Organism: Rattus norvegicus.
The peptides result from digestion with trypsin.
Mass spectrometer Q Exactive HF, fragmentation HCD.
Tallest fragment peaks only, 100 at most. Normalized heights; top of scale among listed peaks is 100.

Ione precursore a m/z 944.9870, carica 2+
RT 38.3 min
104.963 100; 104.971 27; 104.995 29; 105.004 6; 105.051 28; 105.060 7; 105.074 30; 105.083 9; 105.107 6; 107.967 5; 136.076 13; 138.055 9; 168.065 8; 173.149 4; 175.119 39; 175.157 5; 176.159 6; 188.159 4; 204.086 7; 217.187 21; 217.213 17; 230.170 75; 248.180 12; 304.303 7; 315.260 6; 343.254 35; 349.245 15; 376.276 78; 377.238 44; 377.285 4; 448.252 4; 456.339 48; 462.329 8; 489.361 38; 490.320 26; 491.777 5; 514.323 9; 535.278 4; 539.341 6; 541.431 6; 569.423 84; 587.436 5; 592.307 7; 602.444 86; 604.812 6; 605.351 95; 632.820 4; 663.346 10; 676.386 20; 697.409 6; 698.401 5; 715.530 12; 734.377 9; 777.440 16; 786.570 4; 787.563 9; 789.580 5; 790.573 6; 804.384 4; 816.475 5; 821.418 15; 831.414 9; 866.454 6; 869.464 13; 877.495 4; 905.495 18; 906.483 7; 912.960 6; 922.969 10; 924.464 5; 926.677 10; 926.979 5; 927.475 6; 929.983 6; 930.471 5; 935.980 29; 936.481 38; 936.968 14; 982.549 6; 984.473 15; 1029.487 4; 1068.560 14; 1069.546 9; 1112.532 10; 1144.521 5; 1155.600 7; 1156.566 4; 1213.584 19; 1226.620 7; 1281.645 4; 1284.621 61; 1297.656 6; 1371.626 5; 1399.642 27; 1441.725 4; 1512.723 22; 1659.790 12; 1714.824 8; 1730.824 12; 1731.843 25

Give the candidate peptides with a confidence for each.
(tmt)-FLDATQYSAAGSSSVR
Estimated probability: 0.99

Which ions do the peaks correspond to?
605.351,b3
230.170,cleaved tag
1284.621,y13
377.238,b1
175.119,y1
936.481,precursor-NH3++
935.980,precursor-H2O++
1399.642,y14
490.320,b2
1512.723,y15
676.386,b4
1213.584,y12
905.495,b6
777.440,b5
984.473,y10
349.245,a1
821.418,y9
1068.560,b7
136.076,imm Y
663.346,y7
1112.532,y11
734.377,y8
1714.824,b15
462.329,a2
1155.600,b8
592.307,y6
1226.620,b9
1297.656,b10
804.384,y9-NH3
877.495,a6
448.252,y4
535.278,y5
1441.725,b12

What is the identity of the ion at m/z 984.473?
The peak at m/z 984.473 is y10: the last 10 residues (YSAAGSSSVR), charge 1+.